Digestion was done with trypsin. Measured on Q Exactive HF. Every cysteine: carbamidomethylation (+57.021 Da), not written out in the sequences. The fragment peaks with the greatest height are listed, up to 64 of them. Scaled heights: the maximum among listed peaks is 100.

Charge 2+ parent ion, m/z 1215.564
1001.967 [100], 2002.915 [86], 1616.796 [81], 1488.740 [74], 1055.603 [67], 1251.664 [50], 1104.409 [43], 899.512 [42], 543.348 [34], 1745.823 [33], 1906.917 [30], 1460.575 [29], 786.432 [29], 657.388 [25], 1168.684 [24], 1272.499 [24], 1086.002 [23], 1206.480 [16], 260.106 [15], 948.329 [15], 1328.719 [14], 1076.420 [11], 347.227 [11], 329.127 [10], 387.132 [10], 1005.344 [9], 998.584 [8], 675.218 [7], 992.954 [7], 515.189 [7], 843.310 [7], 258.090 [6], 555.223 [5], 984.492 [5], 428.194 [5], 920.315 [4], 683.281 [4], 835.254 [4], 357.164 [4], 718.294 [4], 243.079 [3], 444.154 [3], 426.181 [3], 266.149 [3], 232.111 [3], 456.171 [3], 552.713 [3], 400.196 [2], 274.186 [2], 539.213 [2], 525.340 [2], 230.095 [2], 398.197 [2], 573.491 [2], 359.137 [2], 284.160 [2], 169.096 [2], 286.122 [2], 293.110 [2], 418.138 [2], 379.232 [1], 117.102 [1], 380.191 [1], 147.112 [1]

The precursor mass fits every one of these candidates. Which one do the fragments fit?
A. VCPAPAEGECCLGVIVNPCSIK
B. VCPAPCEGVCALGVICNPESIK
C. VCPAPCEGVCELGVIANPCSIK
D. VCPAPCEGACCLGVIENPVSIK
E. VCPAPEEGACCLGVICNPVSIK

D

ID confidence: high
Assignments:
y1 147.112
int. PA 169.096
int. CP-CO 230.095
a2 232.111
int. CP 258.090
b2 260.106
int. PAP 266.149
int. PVS 284.160
int. CPA 329.127
y3 347.227
int. PCE 387.132
a4 400.196
int. CEGA 418.138
int. CPAP 426.181
b4 428.194
int. PCEG 444.154
int. PCEGA 515.189
y5-H2O 525.340
y5 543.348
int. PAPCE 555.223
y6 657.388
int. PCEGAC 675.218
y7 786.432
y8 899.512
y18-H2O 2+ 992.954
y9 998.584
y18 2+ 1001.967
y10 1055.603
y20 2+ 1086.002
y11 1168.684
y12 1328.719
y13 1488.740
y15 1616.796
y16 1745.823
y18 2002.915